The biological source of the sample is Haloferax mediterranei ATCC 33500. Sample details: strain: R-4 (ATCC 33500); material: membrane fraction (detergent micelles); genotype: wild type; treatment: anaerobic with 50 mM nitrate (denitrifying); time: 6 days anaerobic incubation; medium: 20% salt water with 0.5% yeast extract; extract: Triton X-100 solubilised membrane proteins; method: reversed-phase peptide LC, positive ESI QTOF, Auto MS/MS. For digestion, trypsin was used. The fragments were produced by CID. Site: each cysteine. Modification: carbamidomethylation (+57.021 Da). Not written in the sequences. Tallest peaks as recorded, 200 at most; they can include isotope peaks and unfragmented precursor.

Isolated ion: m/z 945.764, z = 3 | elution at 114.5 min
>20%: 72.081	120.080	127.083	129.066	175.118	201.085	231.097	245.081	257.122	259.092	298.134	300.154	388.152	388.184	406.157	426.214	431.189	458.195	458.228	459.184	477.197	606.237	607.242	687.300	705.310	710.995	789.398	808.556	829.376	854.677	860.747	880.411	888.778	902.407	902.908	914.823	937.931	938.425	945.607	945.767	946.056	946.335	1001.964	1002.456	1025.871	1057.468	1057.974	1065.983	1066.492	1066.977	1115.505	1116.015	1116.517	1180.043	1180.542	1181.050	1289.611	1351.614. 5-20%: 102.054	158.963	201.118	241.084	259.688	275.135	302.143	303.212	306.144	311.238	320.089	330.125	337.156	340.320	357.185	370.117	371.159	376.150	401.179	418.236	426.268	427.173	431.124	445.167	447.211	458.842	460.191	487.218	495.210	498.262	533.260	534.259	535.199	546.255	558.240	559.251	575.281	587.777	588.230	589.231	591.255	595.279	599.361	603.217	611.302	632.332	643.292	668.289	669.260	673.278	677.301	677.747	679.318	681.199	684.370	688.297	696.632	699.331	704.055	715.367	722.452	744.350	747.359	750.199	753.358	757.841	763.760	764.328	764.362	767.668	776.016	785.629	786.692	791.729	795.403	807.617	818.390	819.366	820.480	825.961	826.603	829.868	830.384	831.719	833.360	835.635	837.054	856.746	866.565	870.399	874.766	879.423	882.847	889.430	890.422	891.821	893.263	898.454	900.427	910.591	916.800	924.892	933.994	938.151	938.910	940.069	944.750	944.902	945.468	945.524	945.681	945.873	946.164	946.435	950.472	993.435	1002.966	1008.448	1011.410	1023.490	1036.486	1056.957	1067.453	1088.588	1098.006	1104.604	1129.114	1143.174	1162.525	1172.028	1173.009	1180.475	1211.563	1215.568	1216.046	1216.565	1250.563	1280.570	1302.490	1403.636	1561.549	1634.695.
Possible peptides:
* EEFAEVQQAFAAYADEFAADVDDKR: near certain
Mods: none; Share of listed intensity explained: 46%; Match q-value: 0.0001; Protein: Gas vesicle protein C (gvpC, Q02228); Location: 15-39; Taxon: Haloferax mediterranei; Order not shown by the fragments: F10-A11, D15-E16
Labelled peaks: {"72.081": "Imm-V", "102.054": "a1", "120.080": "Imm-F", "175.118": "y1", "201.085": "int AE", "231.097": "a2", "241.084": "b2-18", "257.122": "int QQ", "259.092": "b2", "300.154": "int AEV", "303.212": "y2", "306.144": "int AAY", "330.125": "int DVD", "388.152": "b3-18", "406.157": "b3", "418.236": "y3", "459.184": "b4-18", "460.191": "b4-18 isotope", "477.197": "b4", "533.260": "y4", "534.259": "y4 isotope", "588.230": "b5-18", "589.231": "b5-18 isotope", "606.237": "b5", "607.242": "b5 isotope", "632.332": "y5", "687.300": "b6-18", "705.310": "b6", "747.359": "y6", "757.841": "y13^2+", "818.390": "y7", "833.360": "b7", "889.430": "y8", "902.407": "y16^2+", "902.908": "y16^2+ isotope", "937.931": "y17^2+", "938.425": "y17^2+ isotope", "940.069": "prec-17^3+", "993.435": "y18-17^2+", "1001.964": "y18^2+", "1036.486": "y9", "1057.468": "y19-17^2+", "1057.974": "y19-17^2+ isotope", "1065.983": "y19^2+", "1066.492": "y19^2+ isotope", "1115.505": "y20^2+", "1116.015": "y20^2+ isotope", "1116.517": "y20^2+ 2nd isotope", "1180.043": "y21^2+", "1180.542": "y21^2+ isotope", "1181.050": "y21^2+ 2nd isotope", "1215.568": "y22^2+", "1250.563": "b11", "1280.570": "y11", "1351.614": "y12"}